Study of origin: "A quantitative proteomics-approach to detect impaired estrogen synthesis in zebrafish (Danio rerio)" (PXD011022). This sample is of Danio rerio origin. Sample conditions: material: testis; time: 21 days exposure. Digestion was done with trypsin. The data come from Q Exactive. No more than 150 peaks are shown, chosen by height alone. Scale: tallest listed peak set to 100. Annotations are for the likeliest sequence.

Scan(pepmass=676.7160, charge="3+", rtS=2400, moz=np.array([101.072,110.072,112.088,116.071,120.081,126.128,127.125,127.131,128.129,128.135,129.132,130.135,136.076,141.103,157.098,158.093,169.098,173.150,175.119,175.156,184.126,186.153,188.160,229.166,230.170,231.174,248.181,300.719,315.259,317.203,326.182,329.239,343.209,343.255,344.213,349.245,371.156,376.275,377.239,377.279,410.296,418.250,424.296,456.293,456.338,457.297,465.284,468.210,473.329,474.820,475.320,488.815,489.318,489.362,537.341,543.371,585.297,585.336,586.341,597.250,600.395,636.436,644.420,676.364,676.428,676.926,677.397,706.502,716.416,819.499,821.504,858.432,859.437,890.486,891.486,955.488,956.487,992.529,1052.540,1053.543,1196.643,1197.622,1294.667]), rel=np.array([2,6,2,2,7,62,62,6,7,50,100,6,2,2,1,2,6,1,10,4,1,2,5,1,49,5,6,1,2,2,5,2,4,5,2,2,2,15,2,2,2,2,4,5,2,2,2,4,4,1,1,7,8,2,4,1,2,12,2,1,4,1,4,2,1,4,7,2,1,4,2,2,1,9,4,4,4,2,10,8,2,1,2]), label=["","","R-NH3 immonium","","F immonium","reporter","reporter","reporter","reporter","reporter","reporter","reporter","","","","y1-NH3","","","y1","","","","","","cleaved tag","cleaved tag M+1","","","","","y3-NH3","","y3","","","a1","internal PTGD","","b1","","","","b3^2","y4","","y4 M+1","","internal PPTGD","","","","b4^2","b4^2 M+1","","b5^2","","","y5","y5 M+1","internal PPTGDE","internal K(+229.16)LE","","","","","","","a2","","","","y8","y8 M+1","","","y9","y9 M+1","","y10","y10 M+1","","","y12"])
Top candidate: (+229.16)-FK(+229.16)LEPPTGDELPAR, probable
Calculated monoisotopic mass: 2027.1457 Da; Error: -9.6 ppm; Explained intensity: 77%; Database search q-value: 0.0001; Residues whose order the peaks leave open: T7-D9, P12-A13